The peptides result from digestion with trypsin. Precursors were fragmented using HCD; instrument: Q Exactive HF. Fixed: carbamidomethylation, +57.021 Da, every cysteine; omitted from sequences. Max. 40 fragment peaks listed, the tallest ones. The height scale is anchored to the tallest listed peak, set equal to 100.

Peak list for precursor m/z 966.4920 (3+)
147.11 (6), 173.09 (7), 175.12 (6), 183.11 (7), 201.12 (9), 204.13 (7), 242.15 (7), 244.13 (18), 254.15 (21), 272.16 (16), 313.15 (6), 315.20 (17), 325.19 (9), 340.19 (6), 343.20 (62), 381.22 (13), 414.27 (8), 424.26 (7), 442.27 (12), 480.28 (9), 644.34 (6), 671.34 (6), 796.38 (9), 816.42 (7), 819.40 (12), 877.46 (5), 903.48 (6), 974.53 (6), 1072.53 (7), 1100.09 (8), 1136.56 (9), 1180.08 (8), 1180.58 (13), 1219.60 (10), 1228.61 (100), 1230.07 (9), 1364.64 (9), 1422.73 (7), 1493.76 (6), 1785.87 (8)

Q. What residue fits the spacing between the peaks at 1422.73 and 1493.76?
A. The separation is 71.03, consistent with alanine (A) at residue mass 71.04.

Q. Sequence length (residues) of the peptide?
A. Length: 29 residues.

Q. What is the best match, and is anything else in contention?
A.
1) VTAAVPSGASTGIYEALELRDGGSDYLGK	near certain

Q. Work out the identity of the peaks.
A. 147.11 [y(1)] | 204.13 [y(2)] | 480.28 [y(4)] | 796.38 [y(8)] | 1180.58 [y(11)] | 1422.73 [y(13)] | 1493.76 [y(14)] | 1785.87 [y(16)] | 1072.53 [y(20)++] | 1136.56 [y(22)++] | 1180.08 [y(23)++] | 1228.61 [y(24)++] | 201.12 [b(2)] | 272.16 [b(3)] | 343.20 [b(4)] | 442.27 [b(5)] | 1219.60 [y(24)-H2O++] | 183.11 [b(2)-H2O] | 254.15 [b(3)-H2O] | 325.19 [b(4)-H2O] | 424.26 [b(5)-H2O] | 315.20 [a(4)] | 414.27 [a(5)] | 173.09 [internal-TA] | 242.15 [internal-AAV] | 244.13 [internal-TAA] | 313.15 [internal-PSGA]